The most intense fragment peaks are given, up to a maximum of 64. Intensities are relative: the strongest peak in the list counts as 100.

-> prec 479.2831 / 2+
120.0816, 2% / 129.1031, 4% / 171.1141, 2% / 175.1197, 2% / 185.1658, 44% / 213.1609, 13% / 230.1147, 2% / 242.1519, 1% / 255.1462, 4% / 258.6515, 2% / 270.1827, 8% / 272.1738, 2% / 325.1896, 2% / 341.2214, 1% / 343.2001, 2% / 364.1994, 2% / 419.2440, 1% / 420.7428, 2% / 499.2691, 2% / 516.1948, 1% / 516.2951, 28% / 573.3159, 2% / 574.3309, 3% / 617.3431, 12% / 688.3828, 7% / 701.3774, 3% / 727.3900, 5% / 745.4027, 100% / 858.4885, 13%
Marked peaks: 175.12 is y1 +R | 272.17 is y2 +P | 419.24 is y3 +F | 516.30 is y4 +P | 258.65 is y4 2+ | 617.34 is y5 +T | 688.38 is y6 +A | 745.40 is y7 +G | 858.49 is y8 +L | 213.16 is b2 +VL | 270.18 is b3 +G | 341.22 is b4 +A | 255.15 is y2-NH3 | 499.27 is y4-NH3 | 727.39 is y7-H2O | 364.20 is y7-H2O 2+ | 420.74 is y8-H2O 2+ | 185.17 is a2 | 171.11 is internal-LG | 230.11 is internal-GAT | 242.15 is internal-LGA | 343.20 is internal-LGAT | 120.08 is Imm-F
Putative IDs:
* VLGATPFPR (0.99)
Monoisotopic mass: 956.5444 Da; Share of listed intensity explained: 95%; Bond coverage: 8 of 8; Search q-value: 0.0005; Protein: Pyruvate kinase (DEACI_2592, A0A8S0WZE6); Location: 392-400; Taxon: Acididesulfobacillus acetoxydans; Precursor neutral mass: 956.552 Da; Termini: one end was not made by the enzyme; Order not shown by the fragments: none

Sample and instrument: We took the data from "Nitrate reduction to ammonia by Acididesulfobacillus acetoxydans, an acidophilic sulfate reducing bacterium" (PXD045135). Sample source (organism): Acididesulfobacillus acetoxydans. Experimental condition: strain: DSM 29876; material: cells; medium: anoxic basal medium with glycerol and yeast extract; time: mid-exponential phase; treatment: sulfate as electron acceptor (20 mM sulfate). Digestion enzyme: trypsin. Setup: Orbitrap Exploris 480, HCD.